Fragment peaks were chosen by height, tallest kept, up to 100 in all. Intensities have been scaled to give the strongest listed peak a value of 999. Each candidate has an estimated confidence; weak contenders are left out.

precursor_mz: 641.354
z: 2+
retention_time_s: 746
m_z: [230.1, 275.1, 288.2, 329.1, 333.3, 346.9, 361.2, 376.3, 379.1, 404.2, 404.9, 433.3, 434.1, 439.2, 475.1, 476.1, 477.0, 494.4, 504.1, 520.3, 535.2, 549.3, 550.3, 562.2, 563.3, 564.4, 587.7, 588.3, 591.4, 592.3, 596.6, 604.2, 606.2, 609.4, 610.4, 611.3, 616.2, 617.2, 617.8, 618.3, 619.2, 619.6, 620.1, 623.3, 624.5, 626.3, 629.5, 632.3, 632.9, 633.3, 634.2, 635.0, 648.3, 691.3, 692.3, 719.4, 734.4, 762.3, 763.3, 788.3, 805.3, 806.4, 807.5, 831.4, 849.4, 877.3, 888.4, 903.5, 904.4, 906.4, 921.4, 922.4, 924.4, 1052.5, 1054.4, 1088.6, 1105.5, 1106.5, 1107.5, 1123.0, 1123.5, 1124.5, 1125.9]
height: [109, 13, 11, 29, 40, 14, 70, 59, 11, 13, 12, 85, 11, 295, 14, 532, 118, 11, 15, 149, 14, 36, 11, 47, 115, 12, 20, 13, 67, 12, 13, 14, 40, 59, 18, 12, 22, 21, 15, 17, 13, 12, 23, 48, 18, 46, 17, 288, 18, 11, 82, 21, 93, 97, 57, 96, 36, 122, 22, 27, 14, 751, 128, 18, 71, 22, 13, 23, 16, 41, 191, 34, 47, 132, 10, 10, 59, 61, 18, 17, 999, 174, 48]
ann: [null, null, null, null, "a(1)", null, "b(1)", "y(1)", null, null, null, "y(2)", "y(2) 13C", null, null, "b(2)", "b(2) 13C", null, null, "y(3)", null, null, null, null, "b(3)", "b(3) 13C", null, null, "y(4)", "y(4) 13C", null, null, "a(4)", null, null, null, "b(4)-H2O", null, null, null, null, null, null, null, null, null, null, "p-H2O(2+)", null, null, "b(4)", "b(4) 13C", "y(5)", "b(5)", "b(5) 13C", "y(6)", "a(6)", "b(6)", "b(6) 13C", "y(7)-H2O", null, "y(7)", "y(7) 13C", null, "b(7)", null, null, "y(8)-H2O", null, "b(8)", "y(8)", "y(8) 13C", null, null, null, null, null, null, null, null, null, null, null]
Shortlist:
1) [TMT6plex]-MDSAGASGK[TMT6plex]: very high, 99%
Intensity explained: 56%
Source protein: Alpha-galactosidase (melA, P06720)
Residues: 57-65
Taxon: Escherichia coli
Measured neutral mass: 1280.693 Da
Specificity: one end was not made by the enzyme
Order not shown by the fragments: none

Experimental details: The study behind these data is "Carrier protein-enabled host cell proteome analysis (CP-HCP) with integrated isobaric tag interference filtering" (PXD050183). Taxon: Escherichia coli. The digest was prepared with trypsin. Acquired on Orbitrap Fusion with CID. Expect fragment mass errors of up to 0.5 m/z.